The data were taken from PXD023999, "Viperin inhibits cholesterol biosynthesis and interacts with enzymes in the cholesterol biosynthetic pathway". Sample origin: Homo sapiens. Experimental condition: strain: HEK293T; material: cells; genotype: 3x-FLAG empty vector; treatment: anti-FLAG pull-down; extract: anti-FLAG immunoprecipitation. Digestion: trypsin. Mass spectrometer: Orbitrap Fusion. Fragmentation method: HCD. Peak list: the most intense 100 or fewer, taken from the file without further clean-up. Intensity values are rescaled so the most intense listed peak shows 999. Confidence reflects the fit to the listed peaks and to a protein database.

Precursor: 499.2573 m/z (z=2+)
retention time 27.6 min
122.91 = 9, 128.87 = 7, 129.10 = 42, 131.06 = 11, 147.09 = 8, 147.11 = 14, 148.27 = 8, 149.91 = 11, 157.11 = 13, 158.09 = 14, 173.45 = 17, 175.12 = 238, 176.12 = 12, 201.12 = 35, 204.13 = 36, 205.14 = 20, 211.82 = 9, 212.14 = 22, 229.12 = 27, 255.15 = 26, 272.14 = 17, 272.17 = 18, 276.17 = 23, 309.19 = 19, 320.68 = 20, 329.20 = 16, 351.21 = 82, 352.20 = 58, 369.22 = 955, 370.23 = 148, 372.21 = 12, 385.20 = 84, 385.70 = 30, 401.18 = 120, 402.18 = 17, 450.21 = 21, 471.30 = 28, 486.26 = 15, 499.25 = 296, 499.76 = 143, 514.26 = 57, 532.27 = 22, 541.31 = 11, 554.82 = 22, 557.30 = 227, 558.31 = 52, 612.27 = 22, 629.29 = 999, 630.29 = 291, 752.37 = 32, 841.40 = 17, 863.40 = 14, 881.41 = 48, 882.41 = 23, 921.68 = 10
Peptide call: VEERDPPR (0.99)
PTMs: none | Formula: C41H68N14O15 | Error: +1.2 ppm | Share of listed intensity explained: 74% | Cleavages seen: 6 of 7 | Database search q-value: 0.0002 | Source protein: Eukaryotic translation initiation factor 3 subunit A (EIF3A, Q14152) | Residues: 1321-1328 | Residues whose order the peaks leave open: V1-E2
Labelled peaks: b5+ at 629.29 | y3+ at 369.22 | b5+ M+1 at 630.29 | y1+ at 175.12 | y3+ M+1 at 370.23 | int(ERD) at 401.18 | y6++ at 385.20 | y3-H2O+ at 351.21 | y3-NH3+ at 352.20 | b4+ at 514.26 | y7-NH3+ at 881.41 | a2+ at 201.12 | y6-NH3+ at 752.37 | y6++ M+1 at 385.70 | b2+ at 229.12 | y2-NH3+ at 255.15 | b5-NH3+ at 612.27 | y5++ at 320.68 | y2+ at 272.17 | int(RD) at 272.14 | a4+ at 486.26 | y1-NH3+ at 158.09 | y1-H2O+ at 157.11 | y1+ M+1 at 176.12